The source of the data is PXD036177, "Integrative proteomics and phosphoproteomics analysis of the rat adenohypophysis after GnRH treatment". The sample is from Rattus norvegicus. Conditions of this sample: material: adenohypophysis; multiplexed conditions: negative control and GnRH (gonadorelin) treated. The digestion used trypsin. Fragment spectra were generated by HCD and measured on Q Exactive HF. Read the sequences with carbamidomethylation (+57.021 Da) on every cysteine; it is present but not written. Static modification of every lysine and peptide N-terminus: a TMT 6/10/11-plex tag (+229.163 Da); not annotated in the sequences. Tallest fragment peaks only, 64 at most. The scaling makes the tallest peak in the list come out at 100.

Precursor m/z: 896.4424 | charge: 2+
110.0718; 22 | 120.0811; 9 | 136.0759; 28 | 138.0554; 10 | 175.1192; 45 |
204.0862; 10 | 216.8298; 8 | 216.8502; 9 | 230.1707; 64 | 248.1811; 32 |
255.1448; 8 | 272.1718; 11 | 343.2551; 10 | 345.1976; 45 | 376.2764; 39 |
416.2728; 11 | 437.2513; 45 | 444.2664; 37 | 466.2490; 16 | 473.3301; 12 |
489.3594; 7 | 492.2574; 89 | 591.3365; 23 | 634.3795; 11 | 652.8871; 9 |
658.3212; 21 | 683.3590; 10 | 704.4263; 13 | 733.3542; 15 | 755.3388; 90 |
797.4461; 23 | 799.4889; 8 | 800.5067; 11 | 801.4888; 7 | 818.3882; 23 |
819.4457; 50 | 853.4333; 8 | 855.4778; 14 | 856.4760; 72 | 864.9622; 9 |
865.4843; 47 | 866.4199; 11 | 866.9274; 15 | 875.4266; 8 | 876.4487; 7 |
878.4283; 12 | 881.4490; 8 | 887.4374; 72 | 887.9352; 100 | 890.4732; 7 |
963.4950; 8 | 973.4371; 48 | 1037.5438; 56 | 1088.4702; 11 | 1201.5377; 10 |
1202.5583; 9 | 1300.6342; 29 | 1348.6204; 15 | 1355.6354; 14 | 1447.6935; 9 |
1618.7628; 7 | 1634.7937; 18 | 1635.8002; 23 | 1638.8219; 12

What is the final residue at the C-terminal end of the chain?
The residue is arginine (R).

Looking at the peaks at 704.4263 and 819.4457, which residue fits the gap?
gap=115.0194; residue=asparagine (N) with deamidation; residue mass=115.0269

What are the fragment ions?
887.9352 = precursor-NH3^2, 887.4374 = precursor-H2O^2, 230.1707 = intact tag, 819.4457 = b_5, 973.4371 = y_8, 437.2513 = y_3, 345.1976 = b_1, 175.1192 = y_1, 444.2664 = b_2, 136.0759 = Imm-Y, 591.3365 = b_3, 1348.6204 = y_11, 1355.6354 = b_10, 704.4263 = b_4, 416.2728 = a_2, 1088.4702 = y_9, 120.0811 = Imm-F, 1447.6935 = y_12, 963.4950 = b_7

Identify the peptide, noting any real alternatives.
1) DVFLN[Deamidated]GSYNDYVR (99%)